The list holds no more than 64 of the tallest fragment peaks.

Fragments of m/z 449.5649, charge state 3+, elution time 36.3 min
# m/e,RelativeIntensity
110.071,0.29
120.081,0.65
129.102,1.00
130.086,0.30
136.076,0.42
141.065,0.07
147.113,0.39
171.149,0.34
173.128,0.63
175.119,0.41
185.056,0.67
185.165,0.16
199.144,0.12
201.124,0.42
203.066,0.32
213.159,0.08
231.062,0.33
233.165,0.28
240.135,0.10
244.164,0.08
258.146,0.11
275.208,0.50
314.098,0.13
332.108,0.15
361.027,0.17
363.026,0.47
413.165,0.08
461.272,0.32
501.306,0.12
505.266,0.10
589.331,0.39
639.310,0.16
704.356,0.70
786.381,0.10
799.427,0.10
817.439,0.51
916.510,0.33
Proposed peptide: DDTVVLDGAGEKK (high, 99%)
Chemical formula: C56H95N15O23 | Calculated mass: 1345.6725 Da | Error: +0.3 ppm | Cleavages seen: 9 of 12 | Taxon: Solanum lycopersicum
Explained peaks: {"y1": 147.113, "y2": 275.208, "y4": 461.272, "y6": 589.331, "y7": 704.356, "y8": 817.439, "y9": 916.510, "b2": 231.062, "b3": 332.108, "y1-H2O": 129.102, "y1-NH3": 130.086, "y5-NH3++": 258.146, "y8-H2O": 799.427, "b3-H2O": 314.098, "b4-H2O": 413.165, "a2": 203.066, "int(VV-CO)": 171.149, "int(TV-CO)": 173.128, "int(VL-CO)": 185.165, "int(VV)": 199.144, "int(TV)": 201.124, "int(VL)": 213.159}

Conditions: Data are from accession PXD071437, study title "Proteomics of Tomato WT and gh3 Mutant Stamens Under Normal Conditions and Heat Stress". organism=Solanum lycopersicum. Recorded for this sample: strain: Micro-Tom; material: stamens from 10 mm floral buds. The protein sample was treated with trypsin for digestion. Instrument used: Q Exactive.